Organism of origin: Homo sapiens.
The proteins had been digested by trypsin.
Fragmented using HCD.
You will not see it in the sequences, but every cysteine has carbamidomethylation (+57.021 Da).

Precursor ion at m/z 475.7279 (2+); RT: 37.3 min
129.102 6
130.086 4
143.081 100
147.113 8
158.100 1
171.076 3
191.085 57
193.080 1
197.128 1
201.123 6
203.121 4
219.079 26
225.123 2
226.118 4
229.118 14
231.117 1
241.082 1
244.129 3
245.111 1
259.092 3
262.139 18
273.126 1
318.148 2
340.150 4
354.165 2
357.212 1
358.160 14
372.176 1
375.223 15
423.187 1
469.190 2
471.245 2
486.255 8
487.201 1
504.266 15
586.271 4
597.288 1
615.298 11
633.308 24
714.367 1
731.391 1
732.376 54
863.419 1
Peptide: SMVEQ[Deamidated]LDK, confident, 99%
Mods: deamidation on Q5; Calculated monoisotopic mass: 949.4426 Da; Mass error: -1.5 ppm; Cleavages seen: 7 of 7; From protein: BRCA2 and CDKN1A-interacting protein (BCCIP, Q9P287); Measured neutral mass: 949.441 Da
Fragment ions:
147.113 y1+
262.139 y2+
375.223 y3+
504.266 y4+
633.308 y5+
732.376 y6+
863.419 y7+
219.079 b2+
318.148 b3+
129.102 y1-H2O+
130.086 y1-NH3+
244.129 y2-H2O+
245.111 y2-NH3+
357.212 y3-H2O+
486.255 y4-H2O+
615.298 y5-H2O+
714.367 y6-H2O+
191.085 a2+
201.123 internal VE-CO
203.121 internal MV-CO
229.118 internal VE
231.117 internal MV
241.082 internal EQ[Deamidated]-H2O
259.092 internal EQ[Deamidated]
340.150 internal VEQ[Deamidated]-H2O
354.165 internal EQ[Deamidated]L-H2O
358.160 internal VEQ[Deamidated]
372.176 internal EQ[Deamidated]L
471.245 internal VEQ[Deamidated]L
487.201 internal EQ[Deamidated]LD